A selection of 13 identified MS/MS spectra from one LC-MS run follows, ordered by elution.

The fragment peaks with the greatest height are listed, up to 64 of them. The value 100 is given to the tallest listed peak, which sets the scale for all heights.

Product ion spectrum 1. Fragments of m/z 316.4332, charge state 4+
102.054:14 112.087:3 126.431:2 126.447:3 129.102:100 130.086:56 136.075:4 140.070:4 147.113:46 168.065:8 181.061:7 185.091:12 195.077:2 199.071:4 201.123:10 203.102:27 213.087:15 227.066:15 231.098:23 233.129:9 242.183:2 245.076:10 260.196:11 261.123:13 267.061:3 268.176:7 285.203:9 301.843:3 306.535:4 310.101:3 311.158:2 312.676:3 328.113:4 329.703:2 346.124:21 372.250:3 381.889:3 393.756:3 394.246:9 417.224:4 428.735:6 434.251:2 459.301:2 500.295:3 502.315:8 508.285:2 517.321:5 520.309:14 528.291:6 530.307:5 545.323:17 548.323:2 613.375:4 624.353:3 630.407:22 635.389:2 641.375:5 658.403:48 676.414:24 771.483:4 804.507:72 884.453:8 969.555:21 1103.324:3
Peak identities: y1 +K = 147.113, y2 +I = 260.196, y4 +PY = 520.309, y5 +R = 676.414, y6 +K = 804.507, y7(2+) +I = 459.301, y7(3+) = 306.535, b2 +TE = 231.098, b3 +D = 346.124, y1-H2O = 129.102, y1-NH3 = 130.086, y6-NH3(2+) = 394.246, b2-H2O = 213.087, b3-H2O = 328.113, a2 = 203.102, ED-H2O internal = 227.066, PY-CO internal = 233.129, ED internal = 245.076, PY internal = 261.123, KR internal = 285.203, RPY internal = 417.224, RPYI internal = 530.307, Imm-E = 102.054, Imm-R-NH3 = 112.087, Imm-Y = 136.075
Top hit: TEDIKRPYIK (0.99)
Theoretical neutral mass: 1261.7030 Da | Mass error: +0.5 ppm

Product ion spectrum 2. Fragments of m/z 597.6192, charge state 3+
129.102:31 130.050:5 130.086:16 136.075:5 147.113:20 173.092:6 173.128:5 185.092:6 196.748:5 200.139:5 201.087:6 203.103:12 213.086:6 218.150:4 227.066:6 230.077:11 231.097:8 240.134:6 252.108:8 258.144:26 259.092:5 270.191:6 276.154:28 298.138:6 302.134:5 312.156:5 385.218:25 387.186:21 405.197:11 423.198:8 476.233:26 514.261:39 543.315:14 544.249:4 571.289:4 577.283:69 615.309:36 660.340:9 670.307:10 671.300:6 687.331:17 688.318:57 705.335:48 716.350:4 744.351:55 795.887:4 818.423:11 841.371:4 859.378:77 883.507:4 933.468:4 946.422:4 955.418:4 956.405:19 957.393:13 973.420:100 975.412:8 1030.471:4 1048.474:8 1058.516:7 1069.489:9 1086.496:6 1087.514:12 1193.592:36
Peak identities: y1 +K = 147.113, y2 +E = 276.154, y3 +E = 405.197, y3(2+) = 203.103, y4 +A = 476.233, y5 +T = 577.283, y6 +Q = 705.335, y7 +L = 818.423, b2 +RL = 270.191, b3 +D = 385.218, b4 +E = 514.261, b5 +T = 615.309, b6 +E = 744.351, b7 +D = 859.378, b8 +N = 973.420, b9 +L = 1086.496, y1-H2O = 129.102, y1-NH3 = 130.086, y2-H2O = 258.144, y3-H2O = 387.186, y6-H2O = 687.331, y6-NH3 = 688.318, y9-NH3 = 1030.471, b7-H2O = 841.371, b8-H2O = 955.418, b8-NH3 = 956.405, b9-NH3 = 1069.489, a6 = 716.350, TA internal = 173.092, AE internal = 201.087, ET-H2O internal = 213.086, DN internal = 230.077, ET internal = 231.097, EE internal = 259.092, TAE internal = 302.134
Top hit: RLDETEDNLQTAEEK (0.99)
Theoretical neutral mass: 1789.8330 Da | Mass error: +1.5 ppm

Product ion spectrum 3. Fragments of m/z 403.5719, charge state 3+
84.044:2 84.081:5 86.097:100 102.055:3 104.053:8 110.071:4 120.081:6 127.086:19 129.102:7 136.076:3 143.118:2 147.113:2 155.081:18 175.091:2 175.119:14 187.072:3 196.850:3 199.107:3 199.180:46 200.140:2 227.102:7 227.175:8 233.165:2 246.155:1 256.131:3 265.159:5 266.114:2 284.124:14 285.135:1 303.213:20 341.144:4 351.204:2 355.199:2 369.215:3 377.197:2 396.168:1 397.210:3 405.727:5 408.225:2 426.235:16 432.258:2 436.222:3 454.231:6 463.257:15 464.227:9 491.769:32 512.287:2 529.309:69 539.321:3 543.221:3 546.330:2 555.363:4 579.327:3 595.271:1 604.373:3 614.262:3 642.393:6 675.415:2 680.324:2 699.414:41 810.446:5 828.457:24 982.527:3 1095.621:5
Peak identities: y1 +R = 175.119, y2 +K = 303.213, y3 +E = 432.258, y4 +P = 529.309, y4(2+) = 265.159, y5 +L = 642.393, y6 +G = 699.414, y7 +E = 828.457, y8(2+) +P = 463.257, y9 +G = 982.527, y9(2+) = 491.769, y10 +I = 1095.621, b2 +II = 227.175, y4-NH3 = 512.287, y7-H2O = 810.446, y7-H2O(2+) = 405.727, a2 = 199.180, GP-CO internal = 127.086, GP internal = 155.081, EG internal = 187.072, PE-CO internal = 199.107, PE internal = 227.102, GPE-H2O internal = 266.114, GPE internal = 284.124, GPEG internal = 341.144, PEK internal = 355.199, IGPE internal = 397.210, Imm-E-H2O = 84.044, Imm-K-NH3 = 84.081, Imm-L/I = 86.097, Imm-E = 102.055
Top hit: IIGPEGLPEKR (0.99)
Theoretical neutral mass: 1207.6925 Da | Mass error: +1.2 ppm

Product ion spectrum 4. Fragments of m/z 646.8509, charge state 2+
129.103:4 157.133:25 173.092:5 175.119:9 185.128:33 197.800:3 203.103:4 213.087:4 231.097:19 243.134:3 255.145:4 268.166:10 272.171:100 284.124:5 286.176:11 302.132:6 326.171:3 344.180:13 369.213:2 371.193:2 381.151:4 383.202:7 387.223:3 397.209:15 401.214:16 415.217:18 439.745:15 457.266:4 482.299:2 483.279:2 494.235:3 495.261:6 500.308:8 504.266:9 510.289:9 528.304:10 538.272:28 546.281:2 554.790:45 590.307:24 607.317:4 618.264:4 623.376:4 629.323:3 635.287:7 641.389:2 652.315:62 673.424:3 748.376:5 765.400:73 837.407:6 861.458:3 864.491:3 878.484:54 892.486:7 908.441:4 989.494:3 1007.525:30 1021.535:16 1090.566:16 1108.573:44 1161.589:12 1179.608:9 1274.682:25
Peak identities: y1 +R = 175.119, y2 +P = 272.171, y3 +E = 401.214, y4 +H = 538.272, y5 +N = 652.315, y6 +L = 765.400, y6(2+) = 383.202, y7 +L = 878.484, y7(2+) = 439.745, y8 +E = 1007.525, y8(2+) = 504.266, y9 +T = 1108.573, y9(2+) = 554.790, y10 +A = 1179.608, y10(2+) = 590.307, b2 +LA = 185.128, b3 +T = 286.176, b4 +E = 415.217, b5 +L = 528.304, b6 +L = 641.389, b8 +NH = 892.486, b9 +E = 1021.535, y2-NH3 = 255.145, y5-NH3 = 635.287, y6-NH3 = 748.376, y7-NH3 = 861.458, y8-H2O(2+) = 495.261, y9-H2O = 1090.566, y9-NH3(2+) = 546.281, y10-H2O = 1161.589, b3-H2O = 268.166, b4-H2O = 397.209, b5-H2O = 510.289, b6-H2O = 623.376, a2 = 157.133, a4 = 387.223, a5 = 500.308, a8 = 864.491, AT internal = 173.092, TE-CO internal = 203.103, TE-H2O internal = 213.087, TE internal = 231.097, EL internal = 243.134, ATE-H2O internal = 284.124, ATE internal = 302.132, TEL-H2O internal = 326.171, TEL internal = 344.180, NHE internal = 381.151, TELL internal = 457.266, LNHE internal = 494.235
Top hit: LATELLNHEPR (0.99)
Theoretical neutral mass: 1291.6884 Da | Mass error: -0.9 ppm

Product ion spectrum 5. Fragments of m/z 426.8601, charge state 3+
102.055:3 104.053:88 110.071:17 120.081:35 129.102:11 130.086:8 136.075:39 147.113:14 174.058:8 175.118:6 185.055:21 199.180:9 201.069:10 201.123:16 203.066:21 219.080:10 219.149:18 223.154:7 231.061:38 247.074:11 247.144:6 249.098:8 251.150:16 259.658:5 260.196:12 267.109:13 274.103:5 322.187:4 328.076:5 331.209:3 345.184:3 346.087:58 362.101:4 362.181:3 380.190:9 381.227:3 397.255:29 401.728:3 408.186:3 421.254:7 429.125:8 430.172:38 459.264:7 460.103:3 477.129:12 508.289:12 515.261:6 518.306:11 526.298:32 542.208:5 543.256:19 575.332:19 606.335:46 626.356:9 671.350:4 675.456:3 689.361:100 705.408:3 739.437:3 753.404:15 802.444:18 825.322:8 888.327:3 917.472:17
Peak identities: y1 +K = 147.113, y2 +L = 260.196, y3 +H = 397.255, y4 +E = 526.298, y5 +Y = 689.361, y5(2+) = 345.184, y6 +I = 802.444, y6(2+) = 401.728, y7 +D = 917.472, b2 +MD = 247.074, b3 +D = 362.101, b4 +D = 477.129, y1-H2O = 129.102, y1-NH3 = 130.086, y4-H2O = 508.289, y5-H2O = 671.350, a2 = 219.080, DD-CO internal = 203.066, HL-CO internal = 223.154, DD internal = 231.061, EH-H2O internal = 249.098, HL internal = 251.150, EH internal = 267.109, DDD internal = 346.087, EHL-H2O internal = 362.181, EHL internal = 380.190, YEH internal = 430.172, IYEH internal = 543.256, Imm-E = 102.055, Imm-M = 104.053, Imm-H = 110.071, Imm-Y = 136.075
Top hit: MDDDIYEHLK (0.99)
Theoretical neutral mass: 1277.5598 Da | Mass error: -1.0 ppm

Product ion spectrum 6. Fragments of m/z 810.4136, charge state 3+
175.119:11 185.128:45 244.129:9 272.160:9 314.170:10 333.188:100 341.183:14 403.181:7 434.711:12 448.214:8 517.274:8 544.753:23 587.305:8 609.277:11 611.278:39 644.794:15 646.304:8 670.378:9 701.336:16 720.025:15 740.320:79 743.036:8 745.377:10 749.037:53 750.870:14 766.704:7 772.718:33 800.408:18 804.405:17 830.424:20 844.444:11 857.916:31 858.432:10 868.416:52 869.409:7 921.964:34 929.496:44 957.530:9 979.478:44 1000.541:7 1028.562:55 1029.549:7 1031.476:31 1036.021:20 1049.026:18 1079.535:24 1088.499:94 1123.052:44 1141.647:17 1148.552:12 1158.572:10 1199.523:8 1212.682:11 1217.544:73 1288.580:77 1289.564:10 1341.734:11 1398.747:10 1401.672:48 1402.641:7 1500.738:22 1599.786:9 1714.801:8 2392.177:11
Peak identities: y1 +R = 175.119, y3 +TG = 333.188, y4 +D = 448.214, y5 +Y = 611.278, y6 +E = 740.320, y7 +K = 868.416, y7(2+) = 434.711, y8 +Y = 1031.476, y9 +G = 1088.499, y9(2+) = 544.753, y10 +E = 1217.544, y10(2+) = 609.277, y11 +A = 1288.580, y11(2+) = 644.794, y12 +L = 1401.672, y12(2+) = 701.336, y13 +V = 1500.738, y13(2+) = 750.870, y14(2+) +V = 800.408, y15(2+) +D = 857.916, y16(2+) +K = 921.964, y17(2+) +D = 979.478, y18(2+) +L = 1036.021, y19(2+) +S = 1079.535, y19(3+) = 720.025, y20(2+) +S = 1123.052, y20(3+) = 749.037, y21(2+) +A = 1158.572, y21(3+) = 772.718, b2 +LA = 185.128, b3 +S = 272.160, b6 +SLD = 587.305, b8 +KD = 830.424, b9 +V = 929.496, b10 +V = 1028.562, b11 +L = 1141.647, b12 +A = 1212.682, b13 +E = 1341.734, b14 +G = 1398.747, b19(2+) = 1049.026, y10-H2O = 1199.523, b4-H2O = 341.183, precursor-H2O(3+) = 804.405, DK internal = 244.129, DVV internal = 314.170, SSLD internal = 403.181
Top hit: LASSLDKDVVLAEGYKEYDTGR (0.99)
Theoretical neutral mass: 2428.2122 Da | Mass error: +2.8 ppm

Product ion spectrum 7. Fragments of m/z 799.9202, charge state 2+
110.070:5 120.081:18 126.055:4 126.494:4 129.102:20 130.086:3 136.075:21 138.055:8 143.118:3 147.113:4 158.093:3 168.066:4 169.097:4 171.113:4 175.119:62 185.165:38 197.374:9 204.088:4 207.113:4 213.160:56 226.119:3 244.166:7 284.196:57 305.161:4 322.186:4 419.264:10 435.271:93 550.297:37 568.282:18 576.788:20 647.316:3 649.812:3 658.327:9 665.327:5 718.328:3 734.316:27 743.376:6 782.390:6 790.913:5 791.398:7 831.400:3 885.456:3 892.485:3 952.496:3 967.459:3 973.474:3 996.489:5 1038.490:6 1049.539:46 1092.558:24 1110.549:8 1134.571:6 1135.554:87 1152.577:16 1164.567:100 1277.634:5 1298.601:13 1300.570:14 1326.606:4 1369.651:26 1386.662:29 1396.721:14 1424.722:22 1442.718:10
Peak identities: y1 +R = 175.119, y2 +F = 322.186, y3 +L = 435.271, y4 +D = 550.297, y5 +D = 665.327, y9 = 1152.577, y9(2+) = 576.788, y10(2+) +Y = 658.327, y12(2+) +VA = 743.376, b2 +LV = 213.160, b3 +A = 284.196, b9 = 1049.539, b10 +D = 1164.567, b12 +LF = 1424.722, y1-NH3 = 158.093, y2-NH3 = 305.161, y5-H2O = 647.316, y7-NH3 = 967.459, y8-NH3 = 1038.490, y9-H2O = 1134.571, y9-NH3 = 1135.554, y9-NH3(2+) = 568.282, y10-NH3(2+) = 649.812, y11-NH3 = 1369.651, a2 = 185.165, a12 = 1396.721, precursor-H2O(2+) = 790.913, precursor-NH3(2+) = 791.398, VA-CO internal = 143.118, PA internal = 169.097, VA internal = 171.113, Imm-F = 120.081, Imm-Y = 136.075
Top hit: LVAYPAYRDDLFR (0.99)
Theoretical neutral mass: 1597.8253 Da | Mass error: +0.4 ppm

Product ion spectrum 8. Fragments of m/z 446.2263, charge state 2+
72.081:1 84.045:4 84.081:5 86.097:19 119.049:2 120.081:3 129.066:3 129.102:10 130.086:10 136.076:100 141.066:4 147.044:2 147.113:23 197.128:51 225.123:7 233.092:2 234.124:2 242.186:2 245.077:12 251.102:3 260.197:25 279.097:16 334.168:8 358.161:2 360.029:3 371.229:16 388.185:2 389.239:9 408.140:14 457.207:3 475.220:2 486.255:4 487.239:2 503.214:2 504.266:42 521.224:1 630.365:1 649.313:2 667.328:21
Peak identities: y1 +K = 147.113, y2 +L = 260.197, y3 +E = 389.239, y4 +D = 504.266, y5 +Y = 667.328, y5(2+) = 334.168, b2 +[Gln->pyro-Glu]-QL = 225.123, b3 +Y = 388.185, b4 +D = 503.214, y1-H2O = 129.102, y1-NH3 = 130.086, y2-H2O = 242.186, y3-H2O = 371.229, y4-H2O = 486.255, y4-NH3 = 487.239, y5-H2O = 649.313, a1 = 84.045, a2 = 197.128, a4 = 475.220, DE internal = 245.077, YD-CO internal = 251.102, YD internal = 279.097, DEL internal = 358.161, YDE internal = 408.140, LYDE internal = 521.224, Imm-K-NH3 = 84.081, Imm-L/I = 86.097, Imm-Y = 136.076
Top hit: [Gln->pyro-Glu]-QLYDELK (0.99)
Theoretical neutral mass: 890.4385 Da | Mass error: -0.6 ppm

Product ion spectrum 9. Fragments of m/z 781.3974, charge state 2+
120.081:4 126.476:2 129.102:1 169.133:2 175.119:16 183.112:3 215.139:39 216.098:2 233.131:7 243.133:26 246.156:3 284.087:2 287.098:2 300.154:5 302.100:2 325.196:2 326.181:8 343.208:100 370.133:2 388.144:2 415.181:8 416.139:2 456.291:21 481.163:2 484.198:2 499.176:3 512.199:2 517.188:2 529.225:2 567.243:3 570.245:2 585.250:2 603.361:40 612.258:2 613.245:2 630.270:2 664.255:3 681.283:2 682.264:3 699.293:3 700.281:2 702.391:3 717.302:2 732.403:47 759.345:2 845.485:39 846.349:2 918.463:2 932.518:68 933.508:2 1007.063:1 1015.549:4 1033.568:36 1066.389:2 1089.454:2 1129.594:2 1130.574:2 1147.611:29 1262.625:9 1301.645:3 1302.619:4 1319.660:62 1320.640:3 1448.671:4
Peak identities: y1 +R = 175.119, y2 +A = 246.156, y3 +P = 343.208, y4 +I = 456.291, y5 +F = 603.361, y6 +E = 732.403, y7 +L = 845.485, y8 +S = 932.518, y9 +T = 1033.568, y10 +N = 1147.611, y11 +D = 1262.625, y12 +G = 1319.660, b2 +LE = 243.133, b3 +G = 300.154, b4 +D = 415.181, b5 +N = 529.225, b6 +T = 630.270, b7 +S = 717.302, y3-H2O = 325.196, y3-NH3 = 326.181, y9-H2O = 1015.549, y10-H2O = 1129.594, y10-NH3 = 1130.574, y12-H2O = 1301.645, y12-NH3 = 1302.619, b5-NH3 = 512.199, b6-H2O = 612.258, b6-NH3 = 613.245, b7-H2O = 699.293, b7-NH3 = 700.281, a2 = 215.139, NT internal = 216.098, EGD-H2O internal = 284.087, GDN internal = 287.098, EGD internal = 302.100, GDNT internal = 388.144, EGDN internal = 416.139, Imm-F = 120.081
Top hit: LEGDNTSLEFIPAR (0.99)
Theoretical neutral mass: 1560.7784 Da | Mass error: +1.2 ppm

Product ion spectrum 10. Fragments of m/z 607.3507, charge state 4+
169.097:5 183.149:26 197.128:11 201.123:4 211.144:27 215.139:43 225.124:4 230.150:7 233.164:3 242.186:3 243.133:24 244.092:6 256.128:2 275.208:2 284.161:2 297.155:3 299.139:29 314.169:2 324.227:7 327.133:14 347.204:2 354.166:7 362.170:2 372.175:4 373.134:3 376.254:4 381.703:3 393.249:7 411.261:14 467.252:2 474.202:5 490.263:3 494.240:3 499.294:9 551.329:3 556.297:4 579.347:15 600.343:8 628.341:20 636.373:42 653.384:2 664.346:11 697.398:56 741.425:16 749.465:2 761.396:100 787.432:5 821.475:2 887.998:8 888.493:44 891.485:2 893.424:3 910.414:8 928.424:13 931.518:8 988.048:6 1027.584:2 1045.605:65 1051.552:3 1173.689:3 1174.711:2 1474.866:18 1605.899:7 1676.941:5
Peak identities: y2 +KK = 275.208, y3 +T = 376.254, y5 +PY = 636.373, y6 +L = 749.465, y9 +PQA = 1045.605, y10 +K = 1173.689, y13 +STL = 1474.866, y14 +M = 1605.899, y15 +A = 1676.941, b2 +LE = 243.133, b6 = 653.384, b8 +PA = 821.475, y8-NH3 = 931.518, y9-H2O = 1027.584, b2-H2O = 225.124, a2 = 215.139, SPA internal = 256.128, PQA internal = 297.155, PLI internal = 324.227, PYT internal = 362.170, PLIS internal = 411.261, PYTK internal = 490.263, PLISPA internal = 579.347
Top hit: LEPLISPAMSTLKPQALPYTKK (0.99)
Theoretical neutral mass: 2425.3655 Da | Mass error: +3.4 ppm
Probably mixed in: YYFIEINPR [z=2] - b2 = 327.133, b3 = 474.202, y4 = 499.294, y5 = 628.341, y6 = 741.425, y7 = 888.493, y8 = 1051.552

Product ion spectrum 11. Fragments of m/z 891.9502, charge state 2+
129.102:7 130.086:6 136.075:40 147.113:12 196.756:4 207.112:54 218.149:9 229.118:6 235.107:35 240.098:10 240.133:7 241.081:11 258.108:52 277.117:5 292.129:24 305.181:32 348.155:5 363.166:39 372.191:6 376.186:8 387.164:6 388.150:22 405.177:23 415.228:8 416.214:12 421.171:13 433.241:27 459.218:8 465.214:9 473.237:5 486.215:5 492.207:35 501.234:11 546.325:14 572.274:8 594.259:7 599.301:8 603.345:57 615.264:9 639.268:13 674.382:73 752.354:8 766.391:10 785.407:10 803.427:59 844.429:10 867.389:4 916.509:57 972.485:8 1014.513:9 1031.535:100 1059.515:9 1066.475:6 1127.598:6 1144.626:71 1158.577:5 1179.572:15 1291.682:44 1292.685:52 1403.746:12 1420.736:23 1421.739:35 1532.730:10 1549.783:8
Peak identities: y1 +K = 147.113, y2 +A = 218.149, y3 +S = 305.181, y4 +Q = 433.241, y5 +L = 546.325, y6 +G = 603.345, y7 +A = 674.382, y8 +E = 803.427, y9 +L = 916.509, y10 +D = 1031.535, y11 +L = 1144.626, y12 +F = 1291.682, y13 +E = 1420.736, b2 +AY = 235.107, b3 +Q = 363.166, b4 +E = 492.207, b5 +F = 639.268, b6 +L = 752.354, b7 +D = 867.389, y1-H2O = 129.102, y1-NH3 = 130.086, y4-H2O = 415.228, y4-NH3 = 416.214, y8-H2O = 785.407, y10-NH3 = 1014.513, y11-NH3 = 1127.598, y14-NH3(2+) = 766.391, a2 = 207.112, LD internal = 229.118, QE-H2O internal = 240.098, QE internal = 258.108, EF internal = 277.117, YQ internal = 292.129, FLD internal = 376.186, QEF-H2O internal = 387.164, QEF internal = 405.177, YQE internal = 421.171, Imm-Y = 136.075, y12+i = 1292.685, y13+i = 1421.739
Top hit: AYQEFLDLEAGLQSAK (0.99)
Theoretical neutral mass: 1781.8836 Da | Mass error: +1.3 ppm

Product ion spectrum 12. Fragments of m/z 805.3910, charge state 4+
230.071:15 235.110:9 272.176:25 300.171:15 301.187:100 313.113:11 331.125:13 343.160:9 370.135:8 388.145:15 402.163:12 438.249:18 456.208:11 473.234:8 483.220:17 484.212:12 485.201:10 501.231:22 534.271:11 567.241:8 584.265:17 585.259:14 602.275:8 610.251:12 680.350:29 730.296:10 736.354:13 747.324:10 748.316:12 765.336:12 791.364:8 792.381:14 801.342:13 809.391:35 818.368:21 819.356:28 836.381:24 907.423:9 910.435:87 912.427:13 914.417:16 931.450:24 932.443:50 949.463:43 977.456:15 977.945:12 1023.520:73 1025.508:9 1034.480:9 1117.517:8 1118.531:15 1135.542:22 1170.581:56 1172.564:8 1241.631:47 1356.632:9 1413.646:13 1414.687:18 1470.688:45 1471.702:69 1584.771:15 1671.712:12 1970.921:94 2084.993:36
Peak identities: y3 +PGK = 301.187, y4 +H = 438.249, y6 +NQ = 680.350, y7 +E = 809.391, y8 +T = 910.435, y9 +L = 1023.520, y10 +F = 1170.581, y11 +A = 1241.631, y12 +D = 1356.632, y14 +GG = 1470.688, y15(2+) +L = 792.381, y19 = 1970.921, b4 = 402.163, b6 +TV = 602.275, b7 +Y = 765.336, b8 +A = 836.381, b9 +L = 949.463, b10 +W = 1135.542, y7-H2O = 791.364, y19-NH3(2+) = 977.456, b5-H2O = 485.201, b6-H2O = 584.265, b6-NH3 = 585.259, b7-H2O = 747.324, b7-NH3 = 748.316, b8-H2O = 818.368, b8-NH3 = 819.356, b9-H2O = 931.450, b9-NH3 = 932.443, b10-H2O = 1117.517, b10-NH3 = 1118.531, YA internal = 235.110, LW-CO internal = 272.176, LW internal = 300.171, DNT-H2O internal = 313.113, DNT internal = 331.125, NDL internal = 343.160, GTND internal = 388.145, YALW internal = 534.271, y14+i = 1471.702
Top hit: TADNTVYALWIGTNDLGGDAFLTENQHPGK (0.98)
Theoretical neutral mass: 3217.5316 Da | Mass error: +1.0 ppm

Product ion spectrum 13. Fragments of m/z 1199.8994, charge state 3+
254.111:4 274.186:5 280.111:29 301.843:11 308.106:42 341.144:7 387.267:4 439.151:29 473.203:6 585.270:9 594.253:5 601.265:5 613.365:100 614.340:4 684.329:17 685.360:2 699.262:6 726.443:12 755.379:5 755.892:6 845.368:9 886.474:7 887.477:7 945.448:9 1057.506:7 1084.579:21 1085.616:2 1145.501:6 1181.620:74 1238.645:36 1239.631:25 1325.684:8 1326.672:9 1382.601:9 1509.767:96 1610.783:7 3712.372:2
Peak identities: y2 +VR = 274.186, y3 +L = 387.267, y5 +PE = 613.365, y6 +L = 726.443, y7 +C[Carbamidomethyl] = 886.474, y9 +PT = 1084.579, y10 +P = 1181.620, y11 +G = 1238.645, y12 +S = 1325.684, y14 +PS = 1509.767, y14(2+) = 755.379, b2 +C[Carbamidomethyl]F = 308.106, b3 +M = 439.151, b5 +PY = 699.262, b11 = 1382.601, a2 = 280.111, PDQ internal = 341.144, PYPD internal = 473.203, PDQML internal = 585.270, y7+i = 887.477
Top hit: C[Carbamidomethyl]FMPYPDQMLVLGGYTNTPSSGPPTC[Carbamidomethyl]LPELVR (0.90)
Theoretical neutral mass: 3596.6812 Da | Mass error: -1.3 ppm

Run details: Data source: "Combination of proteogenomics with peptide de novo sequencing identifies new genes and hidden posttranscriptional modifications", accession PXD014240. The sample was prepared from Sordaria macrospora. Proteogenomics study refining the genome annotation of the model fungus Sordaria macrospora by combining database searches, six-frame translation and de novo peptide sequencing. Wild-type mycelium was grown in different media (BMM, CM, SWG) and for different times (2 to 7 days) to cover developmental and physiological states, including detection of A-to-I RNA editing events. Experimental condition: strain: R19027 (wild type); genotype: wild type; genome: PRJNA391581; material: mycelium; time: 7 days; medium: BMM liquid medium; method: trypsin digestion, pH 8. Peptides were generated by digestion with trypsin.